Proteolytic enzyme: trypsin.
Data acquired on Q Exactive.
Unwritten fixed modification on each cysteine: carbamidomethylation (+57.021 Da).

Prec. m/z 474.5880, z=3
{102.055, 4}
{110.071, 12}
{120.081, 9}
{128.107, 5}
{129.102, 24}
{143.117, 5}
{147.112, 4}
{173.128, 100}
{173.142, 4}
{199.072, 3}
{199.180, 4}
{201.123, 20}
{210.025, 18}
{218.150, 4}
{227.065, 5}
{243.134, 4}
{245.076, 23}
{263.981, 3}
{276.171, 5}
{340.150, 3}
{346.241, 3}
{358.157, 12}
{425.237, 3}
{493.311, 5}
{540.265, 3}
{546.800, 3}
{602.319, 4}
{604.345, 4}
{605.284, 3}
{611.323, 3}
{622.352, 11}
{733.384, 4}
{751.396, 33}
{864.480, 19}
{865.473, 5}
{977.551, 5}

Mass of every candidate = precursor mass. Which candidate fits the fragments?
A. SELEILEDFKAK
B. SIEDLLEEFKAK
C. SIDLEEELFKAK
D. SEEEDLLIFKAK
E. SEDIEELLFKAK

B = SIEDLLEEFKAK.

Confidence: confident, 99%
Peaks accounted for: 102.055 (imm. E) | 120.081 (imm. F) | 129.102 (y1-H2O) | 147.112 (y1) | 173.128 (a2) | 201.123 (b2) | 218.150 (y2) | 227.065 (int(ED-H2O)) | 243.134 (int(IE)) | 245.076 (int(ED)) | 276.171 (int(FK)) | 340.150 (int(IED-H2O)) | 346.241 (y3) | 358.157 (int(IED)) | 493.311 (y4) | 540.265 (b5-H2O) | 546.800 (y9^2) | 602.319 (y10-H2O^2) | 604.345 (y5-H2O) | 611.323 (y10^2) | 622.352 (y5) | 733.384 (y6-H2O) | 751.396 (y6) | 864.480 (y7) | 977.551 (y8)